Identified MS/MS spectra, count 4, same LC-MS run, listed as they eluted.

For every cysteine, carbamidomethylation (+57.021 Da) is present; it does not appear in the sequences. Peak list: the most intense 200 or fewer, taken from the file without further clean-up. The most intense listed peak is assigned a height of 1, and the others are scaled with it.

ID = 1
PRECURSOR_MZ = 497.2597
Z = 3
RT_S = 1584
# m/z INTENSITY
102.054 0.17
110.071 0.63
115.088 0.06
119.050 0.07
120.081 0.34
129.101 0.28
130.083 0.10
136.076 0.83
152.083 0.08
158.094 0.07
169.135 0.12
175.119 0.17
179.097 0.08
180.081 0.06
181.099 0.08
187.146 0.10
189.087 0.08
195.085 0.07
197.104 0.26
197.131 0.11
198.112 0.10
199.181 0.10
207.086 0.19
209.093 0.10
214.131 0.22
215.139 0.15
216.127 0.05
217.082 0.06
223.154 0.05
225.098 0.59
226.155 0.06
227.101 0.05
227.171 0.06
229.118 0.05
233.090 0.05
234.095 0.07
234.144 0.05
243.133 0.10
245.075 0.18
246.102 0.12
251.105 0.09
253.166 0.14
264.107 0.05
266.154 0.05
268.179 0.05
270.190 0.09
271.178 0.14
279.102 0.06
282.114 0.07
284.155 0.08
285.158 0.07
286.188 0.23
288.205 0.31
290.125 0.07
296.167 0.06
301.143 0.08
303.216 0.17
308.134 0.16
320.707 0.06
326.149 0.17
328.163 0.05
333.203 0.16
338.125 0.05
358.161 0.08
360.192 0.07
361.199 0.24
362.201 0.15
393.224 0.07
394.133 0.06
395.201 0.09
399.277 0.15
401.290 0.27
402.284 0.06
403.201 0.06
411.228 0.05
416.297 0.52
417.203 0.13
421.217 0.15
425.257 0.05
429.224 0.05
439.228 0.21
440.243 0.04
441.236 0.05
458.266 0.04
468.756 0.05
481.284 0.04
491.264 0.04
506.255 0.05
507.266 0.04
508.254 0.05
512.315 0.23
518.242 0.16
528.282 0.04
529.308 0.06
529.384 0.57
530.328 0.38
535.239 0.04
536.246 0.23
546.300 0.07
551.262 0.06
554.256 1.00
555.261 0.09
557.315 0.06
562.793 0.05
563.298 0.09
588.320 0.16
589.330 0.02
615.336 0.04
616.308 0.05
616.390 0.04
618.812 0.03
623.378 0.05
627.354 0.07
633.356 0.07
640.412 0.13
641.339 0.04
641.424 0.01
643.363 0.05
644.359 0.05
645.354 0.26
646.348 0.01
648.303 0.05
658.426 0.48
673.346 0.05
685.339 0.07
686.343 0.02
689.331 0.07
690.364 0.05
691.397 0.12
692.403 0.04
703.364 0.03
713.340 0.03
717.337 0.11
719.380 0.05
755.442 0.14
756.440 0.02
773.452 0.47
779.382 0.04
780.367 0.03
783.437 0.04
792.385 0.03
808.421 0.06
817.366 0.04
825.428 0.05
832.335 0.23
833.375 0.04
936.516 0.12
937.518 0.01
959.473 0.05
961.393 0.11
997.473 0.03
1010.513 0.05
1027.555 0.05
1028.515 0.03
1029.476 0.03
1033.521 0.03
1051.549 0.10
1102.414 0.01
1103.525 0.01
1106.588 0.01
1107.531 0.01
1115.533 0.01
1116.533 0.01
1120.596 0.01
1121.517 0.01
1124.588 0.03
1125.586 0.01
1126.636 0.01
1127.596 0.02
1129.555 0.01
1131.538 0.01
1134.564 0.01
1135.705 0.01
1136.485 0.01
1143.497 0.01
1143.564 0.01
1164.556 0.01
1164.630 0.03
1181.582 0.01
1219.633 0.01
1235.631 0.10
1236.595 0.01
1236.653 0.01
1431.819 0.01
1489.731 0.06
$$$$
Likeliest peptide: HSTLDYDEILRK
Confidence in the match: almost certain
Alternatives: none
Bond coverage: 9 of 11
Protein: Sperm equatorial segment protein 1 (SPESP1, G1TZA8)
Fragment assignments:
Imm-E	102.054
Imm-H	110.071
y1-H2O	129.101
Imm-Y	136.076
internal TL-CO	187.146
internal ST	189.087
a2	197.104
b2-H2O	207.086
internal TL	215.139
internal DE-CO	217.082
b2	225.098
internal LD	229.118
internal EI	243.133
internal DE	245.075
internal LR	270.190
y2-NH3	286.188
y2	303.216
b3-H2O	308.134
y5-H2O²⁺	320.707
b3	326.149
internal DEI	358.161
y3-NH3	399.277
y3	416.297
b4-H2O	421.217
b4	439.228
y7²⁺	468.756
prec-H2O³⁺	491.264
y4	529.384
b5-H2O	536.246
b5	554.256
b5 iso1	555.261
y5-H2O	640.412
y5	658.426
y6-H2O	755.442
y6-H2O iso1	756.440
y6	773.452
b7	832.335
y7	936.516
y7 iso1	937.518
b8	961.393
y8-H2O	1033.521
y8	1051.549
y9	1164.630

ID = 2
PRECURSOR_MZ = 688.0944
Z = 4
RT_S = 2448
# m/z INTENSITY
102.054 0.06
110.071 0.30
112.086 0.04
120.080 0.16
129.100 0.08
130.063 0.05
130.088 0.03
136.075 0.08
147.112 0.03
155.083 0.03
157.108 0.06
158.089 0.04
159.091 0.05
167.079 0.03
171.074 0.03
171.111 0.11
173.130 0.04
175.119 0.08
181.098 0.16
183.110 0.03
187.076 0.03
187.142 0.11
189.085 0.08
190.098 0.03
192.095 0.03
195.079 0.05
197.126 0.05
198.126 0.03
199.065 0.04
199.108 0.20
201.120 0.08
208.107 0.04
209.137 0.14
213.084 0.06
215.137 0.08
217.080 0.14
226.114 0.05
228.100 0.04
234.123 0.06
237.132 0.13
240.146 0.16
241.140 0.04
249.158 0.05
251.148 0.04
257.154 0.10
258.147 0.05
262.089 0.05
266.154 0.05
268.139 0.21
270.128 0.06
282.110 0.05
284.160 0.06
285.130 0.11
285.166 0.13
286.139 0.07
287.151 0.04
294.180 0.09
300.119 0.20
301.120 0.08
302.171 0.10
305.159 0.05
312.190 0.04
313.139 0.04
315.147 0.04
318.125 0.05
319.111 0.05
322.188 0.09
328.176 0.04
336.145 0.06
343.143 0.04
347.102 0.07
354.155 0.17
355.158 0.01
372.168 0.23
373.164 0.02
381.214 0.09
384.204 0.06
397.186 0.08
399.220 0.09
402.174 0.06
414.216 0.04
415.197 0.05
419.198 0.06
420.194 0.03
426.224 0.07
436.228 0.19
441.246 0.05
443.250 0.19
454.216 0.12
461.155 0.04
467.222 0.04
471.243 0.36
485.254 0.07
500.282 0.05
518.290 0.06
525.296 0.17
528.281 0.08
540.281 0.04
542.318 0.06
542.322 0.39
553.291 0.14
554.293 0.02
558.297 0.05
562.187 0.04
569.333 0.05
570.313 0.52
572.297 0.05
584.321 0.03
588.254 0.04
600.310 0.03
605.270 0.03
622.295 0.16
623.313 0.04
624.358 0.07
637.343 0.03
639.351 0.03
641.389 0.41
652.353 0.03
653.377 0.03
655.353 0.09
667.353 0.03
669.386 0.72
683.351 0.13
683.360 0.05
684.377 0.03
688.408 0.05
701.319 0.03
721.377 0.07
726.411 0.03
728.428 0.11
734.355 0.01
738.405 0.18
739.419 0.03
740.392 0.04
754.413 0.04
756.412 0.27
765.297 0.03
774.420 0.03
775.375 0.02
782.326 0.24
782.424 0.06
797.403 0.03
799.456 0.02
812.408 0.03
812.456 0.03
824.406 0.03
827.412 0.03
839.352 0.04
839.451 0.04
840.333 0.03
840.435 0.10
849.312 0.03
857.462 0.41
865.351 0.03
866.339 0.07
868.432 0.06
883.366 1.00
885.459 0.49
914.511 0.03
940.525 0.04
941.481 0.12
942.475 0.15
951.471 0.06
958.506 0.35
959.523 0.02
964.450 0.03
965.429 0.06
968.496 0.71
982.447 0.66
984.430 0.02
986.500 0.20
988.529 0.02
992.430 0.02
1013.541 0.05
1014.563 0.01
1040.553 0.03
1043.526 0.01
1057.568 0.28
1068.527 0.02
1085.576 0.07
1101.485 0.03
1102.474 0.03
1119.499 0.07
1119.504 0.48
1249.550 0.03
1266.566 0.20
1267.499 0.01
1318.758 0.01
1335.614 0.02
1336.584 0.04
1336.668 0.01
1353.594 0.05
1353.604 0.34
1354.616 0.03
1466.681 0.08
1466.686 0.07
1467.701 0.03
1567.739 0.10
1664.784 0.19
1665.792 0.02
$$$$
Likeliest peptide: RQWVVSETVPTISFHVTCGENFR
Confidence in the match: almost certain
Alternatives: none
Bond coverage: 20 of 22
Protein: TRPM8 channel-associated factor 3 (LOC100358868, G1SF28)
Fragment assignments:
Imm-E	102.054
Imm-H	110.071
Imm-R-NH3	112.086
Imm-F	120.080
y1-H2O	157.108
y1-NH3	158.089
Imm-W	159.091
internal PT-CO	171.111
y1	175.119
internal PT-H2O	181.098
internal TI-CO	187.142
internal SE-CO	189.085
internal VP	197.126
internal PT	199.108
internal TI	215.137
internal SE	217.080
b2-NH3	268.139
internal TIS-H2O	284.160
b2	285.166
internal QW-CO	287.151
internal PTI-H2O	294.180
internal TIS	302.171
y2-NH3	305.159
internal PTI	312.190
internal QW	315.147
y2	322.188
internal CGE	347.102
internal SFH-H2O	354.155
internal SFH-H2O iso1	355.158
internal SFH	372.168
internal FHV	384.204
internal QWV	414.216
y3-NH3	419.198
y3	436.228
a3	443.250
b3-NH3	454.216
b3	471.243
internal ISFH	485.254
a4	542.318
b4-NH3	553.291
b4-NH3 iso1	554.293
b4	570.313
y5-NH3	605.270
y5	622.295
a5	641.389
b5-NH3	652.353
b5	669.386
internal PTISFH	683.351
b6-H2O	738.405
b6	756.412
y6-NH3	765.297
y13-H2O²⁺	775.375
y6	782.326
a7	857.462
y7-H2O	865.351
y7-NH3	866.339
b7-NH3	868.432
y7	883.366
b7	885.459
a8	958.506
y8-NH3	965.429
b8-H2O	968.496
y8	982.447
b8	986.500
b9	1085.576
y9-H2O	1101.485
y9-NH3	1102.474
y9	1119.499
y10-NH3	1249.550
y10	1266.566
y11-NH3	1336.584
y11	1353.604
y11 iso1	1354.616
y12	1466.686
y12 iso1	1467.701
y13	1567.739
y14	1664.784
y14 iso1	1665.792

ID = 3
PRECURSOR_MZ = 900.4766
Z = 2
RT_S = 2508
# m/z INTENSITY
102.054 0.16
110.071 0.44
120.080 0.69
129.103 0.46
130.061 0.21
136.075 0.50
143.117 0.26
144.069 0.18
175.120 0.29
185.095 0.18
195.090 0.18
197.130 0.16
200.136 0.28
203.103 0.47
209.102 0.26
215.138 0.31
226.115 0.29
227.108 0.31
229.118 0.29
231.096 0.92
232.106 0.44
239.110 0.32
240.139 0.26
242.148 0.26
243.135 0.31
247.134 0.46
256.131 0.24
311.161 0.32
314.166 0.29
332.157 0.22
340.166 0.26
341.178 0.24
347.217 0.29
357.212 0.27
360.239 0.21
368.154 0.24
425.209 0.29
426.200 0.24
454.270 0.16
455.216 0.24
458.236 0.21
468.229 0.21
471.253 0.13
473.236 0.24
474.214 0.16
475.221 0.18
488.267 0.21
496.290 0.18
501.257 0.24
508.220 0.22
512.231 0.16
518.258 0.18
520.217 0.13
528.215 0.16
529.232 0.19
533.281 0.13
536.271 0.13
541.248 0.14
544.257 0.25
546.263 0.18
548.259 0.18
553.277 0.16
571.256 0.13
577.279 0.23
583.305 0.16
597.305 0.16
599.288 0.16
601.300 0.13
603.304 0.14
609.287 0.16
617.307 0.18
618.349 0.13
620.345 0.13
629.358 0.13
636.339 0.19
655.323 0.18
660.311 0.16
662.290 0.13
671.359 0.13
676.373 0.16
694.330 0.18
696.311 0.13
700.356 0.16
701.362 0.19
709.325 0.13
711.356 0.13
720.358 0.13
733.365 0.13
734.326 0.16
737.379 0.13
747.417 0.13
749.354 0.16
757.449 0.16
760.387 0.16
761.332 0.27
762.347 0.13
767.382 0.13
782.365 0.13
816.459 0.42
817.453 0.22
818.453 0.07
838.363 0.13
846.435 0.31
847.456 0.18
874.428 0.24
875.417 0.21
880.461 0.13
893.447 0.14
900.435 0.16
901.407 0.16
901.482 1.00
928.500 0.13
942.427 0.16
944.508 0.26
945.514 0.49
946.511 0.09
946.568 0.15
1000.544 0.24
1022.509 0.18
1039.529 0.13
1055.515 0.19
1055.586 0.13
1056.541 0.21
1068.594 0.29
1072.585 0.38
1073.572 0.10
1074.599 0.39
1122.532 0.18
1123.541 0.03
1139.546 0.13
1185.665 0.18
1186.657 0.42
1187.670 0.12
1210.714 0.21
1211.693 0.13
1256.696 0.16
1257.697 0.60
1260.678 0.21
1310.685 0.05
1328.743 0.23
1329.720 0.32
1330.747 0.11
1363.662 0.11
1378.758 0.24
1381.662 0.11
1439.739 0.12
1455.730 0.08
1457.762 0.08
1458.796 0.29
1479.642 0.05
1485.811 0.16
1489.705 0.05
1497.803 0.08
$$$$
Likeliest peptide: TELEAALQQAKEELAR
Confidence in the match: highly likely
Alternatives: none
Bond coverage: 7 of 15
Protein: Keratin 5 (KRT5, G1SPP3)
Fragment assignments:
Imm-E	102.054
y1	175.120
a2	203.103
b2	231.096
b4-H2O	455.216
y4-NH3	471.253
b5	544.257
b11-H2O²⁺	583.305
y11-NH3²⁺	620.345
y7	816.459
y8	944.508
y9	1072.585
y10	1185.665
y11	1256.696
y12-NH3	1310.685
y13-NH3	1439.739

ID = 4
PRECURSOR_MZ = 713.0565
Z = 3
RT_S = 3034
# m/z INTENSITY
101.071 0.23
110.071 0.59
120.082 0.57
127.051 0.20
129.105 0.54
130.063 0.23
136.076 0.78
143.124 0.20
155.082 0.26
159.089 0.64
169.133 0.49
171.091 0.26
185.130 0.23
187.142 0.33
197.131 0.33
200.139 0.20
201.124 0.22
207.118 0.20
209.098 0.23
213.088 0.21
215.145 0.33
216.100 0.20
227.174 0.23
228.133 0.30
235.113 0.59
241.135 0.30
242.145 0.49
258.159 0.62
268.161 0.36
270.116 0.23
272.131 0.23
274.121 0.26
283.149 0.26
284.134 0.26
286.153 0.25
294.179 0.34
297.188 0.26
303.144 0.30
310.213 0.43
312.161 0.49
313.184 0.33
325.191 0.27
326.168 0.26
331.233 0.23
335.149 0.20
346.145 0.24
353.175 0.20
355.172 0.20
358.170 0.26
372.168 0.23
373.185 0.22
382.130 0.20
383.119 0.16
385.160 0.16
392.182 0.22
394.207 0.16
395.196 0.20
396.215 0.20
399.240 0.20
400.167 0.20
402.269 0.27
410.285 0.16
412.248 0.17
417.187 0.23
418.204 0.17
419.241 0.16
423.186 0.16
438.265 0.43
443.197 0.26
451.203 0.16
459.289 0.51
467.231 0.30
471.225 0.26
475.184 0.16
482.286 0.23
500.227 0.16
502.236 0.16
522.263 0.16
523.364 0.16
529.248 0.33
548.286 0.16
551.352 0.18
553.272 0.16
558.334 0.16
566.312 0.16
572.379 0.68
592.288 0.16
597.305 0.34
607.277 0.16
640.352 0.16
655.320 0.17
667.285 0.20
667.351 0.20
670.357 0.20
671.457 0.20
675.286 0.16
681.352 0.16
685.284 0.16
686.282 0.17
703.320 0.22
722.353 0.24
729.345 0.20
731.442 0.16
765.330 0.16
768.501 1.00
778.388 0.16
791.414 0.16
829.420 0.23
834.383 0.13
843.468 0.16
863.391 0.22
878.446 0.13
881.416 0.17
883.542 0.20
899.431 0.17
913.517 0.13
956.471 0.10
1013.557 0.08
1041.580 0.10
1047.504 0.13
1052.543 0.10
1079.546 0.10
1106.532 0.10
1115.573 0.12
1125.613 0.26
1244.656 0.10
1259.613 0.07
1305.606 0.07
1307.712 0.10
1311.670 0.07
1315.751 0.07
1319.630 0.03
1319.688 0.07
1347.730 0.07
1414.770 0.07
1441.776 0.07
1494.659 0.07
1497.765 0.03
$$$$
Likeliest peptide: WVDQSSPVLLEDPVIGALAK
Confidence in the match: almost certain
Alternatives: none
Bond coverage: 12 of 19
Fragment assignments:
Imm-Q	101.071
Imm-W	159.089
y2-H2O	200.139
y2-NH3	201.124
a2	258.159
b2	286.153
internal PVL	310.213
y3	331.233
a3	373.185
y4	402.269
y5	459.289
b4	529.248
y6	572.379
y7	671.457
b6-H2O	685.284
b6-NH3	686.282
b6	703.320
y8	768.501
b8-H2O	881.416
y9	883.542
b8	899.431
b10	1125.613

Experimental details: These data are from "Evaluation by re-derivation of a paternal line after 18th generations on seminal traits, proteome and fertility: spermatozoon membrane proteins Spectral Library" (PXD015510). The sample originates from Oryctolagus cuniculus cuniculus. Sample details: strain: paternal line R; material: spermatozoa. Digestion was done with trypsin. Instrument of acquisition: TripleTOF 5600.